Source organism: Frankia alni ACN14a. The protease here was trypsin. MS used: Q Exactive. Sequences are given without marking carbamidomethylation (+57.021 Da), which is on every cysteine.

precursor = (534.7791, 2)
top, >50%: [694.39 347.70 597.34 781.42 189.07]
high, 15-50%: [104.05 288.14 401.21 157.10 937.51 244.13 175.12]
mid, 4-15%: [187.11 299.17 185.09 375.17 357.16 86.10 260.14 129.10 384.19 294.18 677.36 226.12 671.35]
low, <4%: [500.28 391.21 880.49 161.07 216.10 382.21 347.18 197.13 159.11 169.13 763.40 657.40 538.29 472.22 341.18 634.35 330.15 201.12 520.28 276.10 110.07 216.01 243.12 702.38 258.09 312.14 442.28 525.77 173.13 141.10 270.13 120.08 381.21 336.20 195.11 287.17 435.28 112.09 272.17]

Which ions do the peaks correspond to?
175.12 -> y1 +R, 401.21 -> y3 +PE, 500.28 -> y4 +V, 597.34 -> y5 +P, 299.17 -> y5^2, 694.39 -> y6 +P, 347.70 -> y6^2, 781.42 -> y7 +S, 391.21 -> y7^2, 880.49 -> y8 +V, 937.51 -> y9 +G, 189.07 -> b2 +MG, 288.14 -> b3 +V, 375.17 -> b4 +S, 472.22 -> b5 +P, 384.19 -> y3-17, 677.36 -> y6-17, 763.40 -> y7-18, 382.21 -> y7-18^2, 270.13 -> b3-18, 357.16 -> b4-18, 161.07 -> a2, 260.14 -> a3, 347.18 -> a4, 525.77 -> parent-18^2, 129.10 -> int GV-28, 157.10 -> int GV, 159.11 -> int VS-28, 169.13 -> int PV-28, 185.09 -> int SP, 187.11 -> int VS, 195.11 -> int PP, 197.13 -> int PV, 226.12 -> int GVS-18, 244.13 -> int GVS, 294.18 -> int PPV, 341.18 -> int GVSP, 381.21 -> int VSPP, 520.28 -> int PPVPE, 104.05 -> immonium M, 112.09 -> immonium R-17

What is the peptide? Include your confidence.
MGVSPPVPER
Chance of being right: 99%

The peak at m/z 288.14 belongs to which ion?
That's b3 at m/z 288.14, in other words the first 3 residues (MGV), charge 1+.

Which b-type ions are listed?
b2, b3, b4 and b5.

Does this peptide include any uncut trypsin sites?
No missed cleavages.

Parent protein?
Probable transcriptional regulatory protein (FRAAL2159, Q0RNS8), residues 201 to 210.